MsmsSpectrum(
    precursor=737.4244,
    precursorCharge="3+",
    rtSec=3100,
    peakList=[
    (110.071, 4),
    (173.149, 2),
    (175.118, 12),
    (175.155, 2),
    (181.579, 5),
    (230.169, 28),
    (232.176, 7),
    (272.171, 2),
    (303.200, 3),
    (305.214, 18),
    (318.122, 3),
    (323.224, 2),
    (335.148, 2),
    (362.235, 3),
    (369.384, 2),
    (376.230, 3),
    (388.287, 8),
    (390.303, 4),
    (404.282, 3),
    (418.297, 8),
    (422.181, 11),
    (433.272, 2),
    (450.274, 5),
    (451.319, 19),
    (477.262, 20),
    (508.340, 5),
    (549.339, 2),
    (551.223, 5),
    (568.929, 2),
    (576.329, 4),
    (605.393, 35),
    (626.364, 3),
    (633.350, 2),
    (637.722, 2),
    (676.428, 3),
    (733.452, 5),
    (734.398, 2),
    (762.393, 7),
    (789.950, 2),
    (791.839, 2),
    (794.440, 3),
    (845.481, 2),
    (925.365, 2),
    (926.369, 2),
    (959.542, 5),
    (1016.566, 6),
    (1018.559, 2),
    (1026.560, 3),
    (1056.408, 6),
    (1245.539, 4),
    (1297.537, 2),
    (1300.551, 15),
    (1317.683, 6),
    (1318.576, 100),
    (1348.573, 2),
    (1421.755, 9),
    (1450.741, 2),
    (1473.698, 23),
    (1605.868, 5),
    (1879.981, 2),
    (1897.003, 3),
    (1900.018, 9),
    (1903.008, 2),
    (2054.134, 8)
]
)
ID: (+304.21)-GDVGEK(+304.21)GPEGAPGK(+304.21)
ID confidence: high
Chemical formula: C78[13C]21H163N19[15N]6O30
Theoretical neutral mass: 2209.2524 Da
Error: -0.5 ppm
Share of listed intensity explained: 30%
Cleavages seen: 12 of 13
Measured neutral mass: 2209.251 Da
Annotated peaks: 605.393 [y3]; 477.262 [b2]; 451.319 [y1]; 305.214 [tag ion]; 762.393 [b5]; 1016.566 [y8]; 508.340 [y2]; 1605.868 [b11]; 733.452 [y5]; 959.542 [y7]; 576.329 [b3]; 362.235 [b1]; 626.364 [b7 2+]; 794.440 [b11-H2O 2+]; 676.428 [y4]; 303.200 [y3 2+]; 734.398 [a5]; 633.350 [b4]

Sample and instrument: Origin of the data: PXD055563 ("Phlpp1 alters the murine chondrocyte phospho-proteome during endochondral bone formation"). Sample origin: Mus musculus. Recorded for this sample: material: chondrocytes; extract: total protein (unenriched); fraction: 12. The proteins had been digested by trypsin. Analysis was carried out on Orbitrap Fusion Lumos.